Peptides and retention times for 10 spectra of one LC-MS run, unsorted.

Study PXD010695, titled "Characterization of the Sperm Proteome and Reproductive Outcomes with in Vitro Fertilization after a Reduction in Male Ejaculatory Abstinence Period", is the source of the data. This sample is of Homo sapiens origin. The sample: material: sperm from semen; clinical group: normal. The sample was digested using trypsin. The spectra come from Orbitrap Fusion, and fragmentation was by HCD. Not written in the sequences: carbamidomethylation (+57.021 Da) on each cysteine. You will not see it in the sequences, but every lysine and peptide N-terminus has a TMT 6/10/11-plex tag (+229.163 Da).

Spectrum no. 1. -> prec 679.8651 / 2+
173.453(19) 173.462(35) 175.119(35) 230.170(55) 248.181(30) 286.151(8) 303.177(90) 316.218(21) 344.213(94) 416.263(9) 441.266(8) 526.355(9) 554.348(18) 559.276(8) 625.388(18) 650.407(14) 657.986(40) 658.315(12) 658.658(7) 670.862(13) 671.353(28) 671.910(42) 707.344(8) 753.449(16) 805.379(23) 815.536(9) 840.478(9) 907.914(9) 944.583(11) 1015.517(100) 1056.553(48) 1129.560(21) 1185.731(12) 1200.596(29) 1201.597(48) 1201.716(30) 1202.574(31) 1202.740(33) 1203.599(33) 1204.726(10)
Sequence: NPIAQSTDGAR, confident, 99%
Marked peaks:
y1	175.12
y3	303.18
y8	805.38
y10	1015.52
b1	344.21
b2	441.27
b3	554.35
b4	625.39
b5	753.45
b6	840.48
b8	1056.55
y3-NH3	286.15
a1	316.22
a3	526.36
prec-H2O^2	670.86
prec-NH3^2	671.35
whole tag	230.17
RT: 14.1 min

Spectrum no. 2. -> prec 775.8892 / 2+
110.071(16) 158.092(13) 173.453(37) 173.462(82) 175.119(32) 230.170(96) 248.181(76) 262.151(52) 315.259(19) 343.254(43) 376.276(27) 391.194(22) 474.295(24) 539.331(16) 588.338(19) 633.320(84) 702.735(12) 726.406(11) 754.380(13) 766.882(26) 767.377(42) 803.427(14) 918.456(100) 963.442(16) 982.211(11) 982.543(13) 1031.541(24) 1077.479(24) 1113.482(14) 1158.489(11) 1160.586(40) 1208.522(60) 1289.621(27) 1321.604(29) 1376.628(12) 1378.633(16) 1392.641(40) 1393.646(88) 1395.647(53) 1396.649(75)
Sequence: LMNTNDLEESR, confident, 99%
Marked peaks:
y1	175.12
y2	262.15
y3	391.19
y5	633.32
y8	963.44
y9	1077.48
y10	1208.52
b1	343.25
b2	474.30
b3	588.34
b5	803.43
b6	918.46
b7	1031.54
b8	1160.59
b9	1289.62
y1-NH3	158.09
a1	315.26
prec-H2O^2	766.88
prec-NH3^2	767.38
whole tag	230.17
RT: 21.4 min

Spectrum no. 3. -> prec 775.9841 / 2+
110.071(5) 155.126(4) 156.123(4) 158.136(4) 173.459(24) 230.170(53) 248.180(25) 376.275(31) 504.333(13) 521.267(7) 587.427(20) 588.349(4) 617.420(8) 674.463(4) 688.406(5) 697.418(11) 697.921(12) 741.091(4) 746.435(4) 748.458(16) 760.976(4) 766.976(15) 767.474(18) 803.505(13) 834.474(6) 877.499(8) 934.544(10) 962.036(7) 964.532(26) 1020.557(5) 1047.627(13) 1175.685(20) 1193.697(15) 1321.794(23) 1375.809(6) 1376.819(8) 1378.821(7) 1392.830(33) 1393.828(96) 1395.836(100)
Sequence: KSEMLQK, confident, 99%
Marked peaks:
y1	376.28
y2	504.33
y3	617.42
y4	748.46
y5	877.50
y6	964.53
b1	587.43
b2	674.46
b3	803.51
b4	934.54
b5	1047.63
b6	1175.69
b6^2	588.35
prec-H2O^2	766.98
prec-NH3^2	767.47
whole tag	230.17
RT: 17.6 min

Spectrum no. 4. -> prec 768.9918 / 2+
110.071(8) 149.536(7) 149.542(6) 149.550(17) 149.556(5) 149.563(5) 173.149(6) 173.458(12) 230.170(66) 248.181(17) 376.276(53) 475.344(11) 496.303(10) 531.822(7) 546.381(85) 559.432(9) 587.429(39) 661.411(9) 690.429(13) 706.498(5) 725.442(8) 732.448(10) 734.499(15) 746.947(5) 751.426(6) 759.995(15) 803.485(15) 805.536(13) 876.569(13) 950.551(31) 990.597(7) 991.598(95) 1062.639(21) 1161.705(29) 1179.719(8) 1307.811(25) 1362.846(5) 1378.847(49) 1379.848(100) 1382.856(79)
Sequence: KFAADAVK, confident, 99%
Marked peaks:
y1	376.28
y2	475.34
y3	546.38
y4	661.41
y5	732.45
y6	803.49
y7	950.55
b1	587.43
b2	734.50
b3	805.54
b4	876.57
b5	991.60
b5^2	496.30
b6	1062.64
b6^2	531.82
b7	1161.71
a1	559.43
a2	706.50
whole tag	230.17
RT: 18.9 min

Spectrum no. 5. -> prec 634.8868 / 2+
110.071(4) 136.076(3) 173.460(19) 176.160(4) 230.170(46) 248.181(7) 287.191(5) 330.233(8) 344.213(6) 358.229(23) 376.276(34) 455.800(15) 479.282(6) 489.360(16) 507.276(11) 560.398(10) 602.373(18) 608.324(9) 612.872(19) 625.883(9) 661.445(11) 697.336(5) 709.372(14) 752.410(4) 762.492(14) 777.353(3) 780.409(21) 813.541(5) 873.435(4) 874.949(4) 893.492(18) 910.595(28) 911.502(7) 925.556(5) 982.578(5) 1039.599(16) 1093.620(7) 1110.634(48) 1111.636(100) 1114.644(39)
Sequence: GGYTTALK, confident, 99%
Marked peaks:
y1	376.28
y2	489.36
y3	560.40
y4	661.45
y5	762.49
y6	925.56
y7	982.58
b1	287.19
b2	344.21
b3	507.28
b4	608.32
b5	709.37
b6	780.41
b7	893.49
a3	479.28
a6	752.41
prec-H2O^2	625.88
Y immonium	136.08
whole tag	230.17
RT: 19.2 min

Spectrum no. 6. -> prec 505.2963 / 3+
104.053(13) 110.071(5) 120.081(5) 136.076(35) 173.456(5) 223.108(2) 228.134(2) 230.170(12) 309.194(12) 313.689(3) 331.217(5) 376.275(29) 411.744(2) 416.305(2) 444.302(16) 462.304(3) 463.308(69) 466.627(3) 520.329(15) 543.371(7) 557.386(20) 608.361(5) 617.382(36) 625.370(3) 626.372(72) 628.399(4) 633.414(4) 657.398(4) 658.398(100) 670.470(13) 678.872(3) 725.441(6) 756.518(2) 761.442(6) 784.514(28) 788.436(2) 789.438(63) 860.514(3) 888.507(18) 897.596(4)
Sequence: TIVDMVYSK, confident, 99%
Marked peaks:
y1	376.28
y2	463.31
y3	626.37
y3^2	313.69
y4	725.44
b1	331.22
b2	444.30
b3	543.37
b4	658.40
b5	789.44
b6	888.51
y3-H2O	608.36
a2	416.31
a5	761.44
a6	860.51
M immonium	104.05
Y immonium	136.08
whole tag	230.17
RT: 29.2 min

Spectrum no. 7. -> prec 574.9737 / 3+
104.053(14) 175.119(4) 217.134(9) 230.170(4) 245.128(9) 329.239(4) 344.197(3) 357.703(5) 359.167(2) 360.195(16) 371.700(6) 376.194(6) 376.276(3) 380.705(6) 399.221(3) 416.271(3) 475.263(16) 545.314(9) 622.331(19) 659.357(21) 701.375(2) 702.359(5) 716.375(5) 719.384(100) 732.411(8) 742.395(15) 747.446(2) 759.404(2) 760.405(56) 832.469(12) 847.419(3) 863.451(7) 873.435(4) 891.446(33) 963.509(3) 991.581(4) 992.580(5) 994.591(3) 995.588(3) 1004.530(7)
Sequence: VSENTMLPFVSNR, confident, 99%
Marked peaks:
y1	175.12
y3	376.19
y4	475.26
y5	622.33
y6	719.38
y6^2	360.20
y7	832.47
y8	963.51
b1	329.24
b2	416.27
b3	545.31
b4	659.36
b5	760.41
b6	891.45
b7	1004.53
y3-NH3	359.17
y6-H2O	701.38
y6-NH3	702.36
b5-H2O	742.40
b6-H2O	873.44
a5	732.41
a6	863.45
internal PF-CO	217.13
internal PF	245.13
internal PFV	344.20
M immonium	104.05
whole tag	230.17
RT: 28.1 min

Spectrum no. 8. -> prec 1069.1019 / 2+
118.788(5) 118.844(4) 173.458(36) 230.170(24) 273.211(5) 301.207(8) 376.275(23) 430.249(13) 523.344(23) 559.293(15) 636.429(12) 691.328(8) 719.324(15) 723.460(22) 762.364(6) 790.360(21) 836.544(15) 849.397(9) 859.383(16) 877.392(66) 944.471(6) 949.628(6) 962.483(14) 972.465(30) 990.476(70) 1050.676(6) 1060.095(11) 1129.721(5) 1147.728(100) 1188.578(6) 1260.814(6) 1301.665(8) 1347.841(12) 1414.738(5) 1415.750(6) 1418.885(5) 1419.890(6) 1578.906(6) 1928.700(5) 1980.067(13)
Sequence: AEECASIPTLLSLFK, confident, 99%
Marked peaks:
y1	376.28
y2	523.34
y3	636.43
y4	723.46
y5	836.54
y6	949.63
y7	1050.68
y8	1147.73
y9	1260.81
y10	1347.84
y11	1418.89
y12	1578.91
b1	301.21
b2	430.25
b3	559.29
b4	719.32
b5	790.36
b6	877.39
b7	990.48
b9	1188.58
b10	1301.67
b11	1414.74
y8-H2O	1129.72
b6-H2O	859.38
b7-H2O	972.47
a1	273.21
a4	691.33
a5	762.36
a6	849.40
a7	962.48
prec-H2O^2	1060.10
whole tag	230.17
b11 iso1	1415.75
y11 iso1	1419.89
RT: 37.1 min

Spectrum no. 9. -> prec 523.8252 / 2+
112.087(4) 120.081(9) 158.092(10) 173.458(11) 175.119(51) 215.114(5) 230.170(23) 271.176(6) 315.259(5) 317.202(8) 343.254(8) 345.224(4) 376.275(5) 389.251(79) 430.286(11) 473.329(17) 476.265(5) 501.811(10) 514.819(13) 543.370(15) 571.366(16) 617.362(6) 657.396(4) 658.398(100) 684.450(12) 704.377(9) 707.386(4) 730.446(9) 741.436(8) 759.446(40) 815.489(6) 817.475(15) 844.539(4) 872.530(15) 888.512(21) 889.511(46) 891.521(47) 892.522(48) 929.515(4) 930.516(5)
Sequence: SLLDTLR, confident, 99%
Marked peaks:
y1	175.12
y3	389.25
y5	617.36
y6	730.45
b1	317.20
b2	430.29
b3	543.37
b4	658.40
b5	759.45
b6	872.53
y1-NH3	158.09
y2-NH3	271.18
b5-H2O	741.44
a6	844.54
prec-H2O^2	514.82
R-NH3 immonium	112.09
whole tag	230.17
RT: 26.0 min

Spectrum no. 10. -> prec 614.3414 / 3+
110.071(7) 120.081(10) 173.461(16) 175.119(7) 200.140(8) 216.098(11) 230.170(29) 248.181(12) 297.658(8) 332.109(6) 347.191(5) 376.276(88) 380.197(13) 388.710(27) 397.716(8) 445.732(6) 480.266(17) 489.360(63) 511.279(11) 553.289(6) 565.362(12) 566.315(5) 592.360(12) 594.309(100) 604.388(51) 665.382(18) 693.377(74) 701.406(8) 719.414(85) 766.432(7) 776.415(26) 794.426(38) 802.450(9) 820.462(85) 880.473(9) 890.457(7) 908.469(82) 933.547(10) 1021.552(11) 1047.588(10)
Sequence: SYNVTNLTDDLK, confident, 99%
Marked peaks:
y1	376.28
y2	489.36
y3	604.39
y4	719.41
y5	820.46
y6	933.55
y7	1047.59
b2	480.27
b3	594.31
b4	693.38
b5	794.43
b6	908.47
b7	1021.55
y4-H2O	701.41
y5-H2O	802.45
b5-H2O	776.42
b6-H2O	890.46
a3	566.32
a4	665.38
a5	766.43
a6	880.47
internal TN	216.10
internal TDD	332.11
whole tag	230.17
RT: 27.6 min